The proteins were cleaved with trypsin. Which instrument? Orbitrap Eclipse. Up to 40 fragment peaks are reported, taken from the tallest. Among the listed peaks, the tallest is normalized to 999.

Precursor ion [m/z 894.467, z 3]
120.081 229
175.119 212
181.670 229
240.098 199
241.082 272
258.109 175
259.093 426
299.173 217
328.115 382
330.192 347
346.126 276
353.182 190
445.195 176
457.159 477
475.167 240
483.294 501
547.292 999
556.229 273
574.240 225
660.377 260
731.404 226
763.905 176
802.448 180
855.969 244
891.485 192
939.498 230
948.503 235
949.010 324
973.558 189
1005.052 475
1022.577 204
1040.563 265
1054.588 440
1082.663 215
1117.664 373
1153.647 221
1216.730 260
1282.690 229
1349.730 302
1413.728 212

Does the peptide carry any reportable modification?
Yes, specifically oxidation on M23.

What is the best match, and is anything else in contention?
ESEEVVLNALALMELTHAALPGM[Oxidation]VK (98%)

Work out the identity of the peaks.
241.082 is int(EE-H2O); 259.093 is int(EE); 299.173 is int(LNA); 328.115 is b3-H2O; 346.126 is b3; 445.195 is int(SEEV); 457.159 is b4-H2O; 475.167 is b4; 483.294 is y5-CH4SO; 547.292 is y5; 556.229 is b5-H2O; 574.240 is b5; 660.377 is y6; 731.404 is y7; 763.905 is y14++; 802.448 is y8; 855.969 is y16++; 891.485 is y17++; 939.498 is y9; 948.503 is y18++; 949.010 is y18++ 13C; 1005.052 is y19++; 1040.563 is y10; 1054.588 is y20++; 1153.647 is y11; 1282.690 is y12; 1349.730 is y13-CH4SO; 1413.728 is y13